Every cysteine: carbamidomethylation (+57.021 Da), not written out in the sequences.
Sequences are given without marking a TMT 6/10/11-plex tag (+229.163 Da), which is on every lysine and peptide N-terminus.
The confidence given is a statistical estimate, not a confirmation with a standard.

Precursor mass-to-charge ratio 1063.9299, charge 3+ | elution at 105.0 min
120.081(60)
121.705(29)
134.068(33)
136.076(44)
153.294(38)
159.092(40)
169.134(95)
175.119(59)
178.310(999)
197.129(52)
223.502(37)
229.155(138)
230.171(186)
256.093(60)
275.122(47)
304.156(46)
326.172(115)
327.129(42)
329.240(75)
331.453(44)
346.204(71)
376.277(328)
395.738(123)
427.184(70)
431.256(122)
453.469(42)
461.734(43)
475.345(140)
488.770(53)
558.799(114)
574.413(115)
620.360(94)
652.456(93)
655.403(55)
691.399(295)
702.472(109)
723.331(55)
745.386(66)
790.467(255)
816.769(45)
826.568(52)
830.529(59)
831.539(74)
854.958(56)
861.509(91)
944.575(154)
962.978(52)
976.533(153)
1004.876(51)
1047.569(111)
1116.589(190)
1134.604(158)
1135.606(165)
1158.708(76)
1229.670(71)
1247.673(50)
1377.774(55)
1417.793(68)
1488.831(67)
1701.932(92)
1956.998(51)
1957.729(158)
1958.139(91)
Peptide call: GVSFAVADASILGAPVESMTLNQQVVK
Estimated confidence: 0.99
PTMs: only the fixed ones
Elemental formula: C136[13C]8H239N33[15N]2O43S
Mass error: +4.9 ppm
Matched intensity: 49%
Backbone bonds with an ion: 16 of 26
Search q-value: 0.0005
Stretches of unproven order: G1-F4, I11-G13, P15-M19, T20-L21
Matched peaks: [(120.08, "immonium F"), (169.13, "int PV-CO"), (197.13, "int PV"), (230.17, "intact tag"), (326.17, "int PVE"), (376.28, "y1"), (475.35, "y2"), (574.41, "y3"), (620.36, "b4"), (691.40, "b5"), (702.47, "y4"), (790.47, "b6"), (830.53, "y5"), (861.51, "b7"), (944.58, "y6"), (976.53, "b8"), (1047.57, "b9"), (1116.59, "b10-H2O"), (1134.60, "b10"), (1135.61, "b10 isotope"), (1158.71, "y8"), (1229.67, "b11-H2O"), (1417.79, "b13"), (1488.83, "b14"), (1701.93, "y13")]

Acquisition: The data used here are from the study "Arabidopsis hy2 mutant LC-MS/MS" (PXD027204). Taxon: Arabidopsis thaliana. Conditions of this sample: strain: Col-4; material: seedlings; genotype: wild type; medium: half-strength Murashige and Skoog, 1% sucrose, agar; fraction: 5. Digestion: trypsin. Spectra from Orbitrap Fusion Lumos, fragmentation method HCD.